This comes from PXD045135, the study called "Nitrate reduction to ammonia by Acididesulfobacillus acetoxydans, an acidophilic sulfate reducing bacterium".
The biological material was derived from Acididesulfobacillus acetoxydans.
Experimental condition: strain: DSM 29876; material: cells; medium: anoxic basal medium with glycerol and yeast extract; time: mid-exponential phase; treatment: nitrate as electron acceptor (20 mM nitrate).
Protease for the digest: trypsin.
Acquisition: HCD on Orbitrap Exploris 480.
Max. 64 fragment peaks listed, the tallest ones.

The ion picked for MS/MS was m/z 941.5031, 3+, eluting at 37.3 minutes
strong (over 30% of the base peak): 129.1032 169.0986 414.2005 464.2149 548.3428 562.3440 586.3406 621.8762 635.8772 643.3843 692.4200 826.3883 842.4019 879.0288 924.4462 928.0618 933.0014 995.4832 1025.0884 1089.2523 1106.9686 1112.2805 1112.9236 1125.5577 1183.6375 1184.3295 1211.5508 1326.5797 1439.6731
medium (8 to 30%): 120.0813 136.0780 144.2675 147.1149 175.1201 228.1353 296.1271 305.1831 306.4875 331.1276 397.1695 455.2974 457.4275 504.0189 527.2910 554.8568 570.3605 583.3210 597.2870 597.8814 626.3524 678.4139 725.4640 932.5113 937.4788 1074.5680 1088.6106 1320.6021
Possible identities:
- RLIVKDFPAMVIIDSEGNNLYETGK - probable, 90%
Elemental formula: C126H204N32O39S | Precursor error: +6.7 ppm | Explained intensity: 32% | Source protein: Fumarate hydratase (DEACI_0124, A0A8S0W1L4) | Protein's organism: Acididesulfobacillus acetoxydans | Precursor neutral mass: 2821.487 Da
Assignments:
m/z 147.11: y1
m/z 305.18: y3
m/z 597.29: y5
m/z 995.48: y9
m/z 1211.55: y11
m/z 1326.58: y12
m/z 1439.67: y13
m/z 725.46: b6
m/z 586.34: b10²⁺
m/z 635.88: b11²⁺
m/z 692.42: b12²⁺
m/z 129.10: y1-H2O
m/z 120.08: imm F
m/z 136.08: imm Y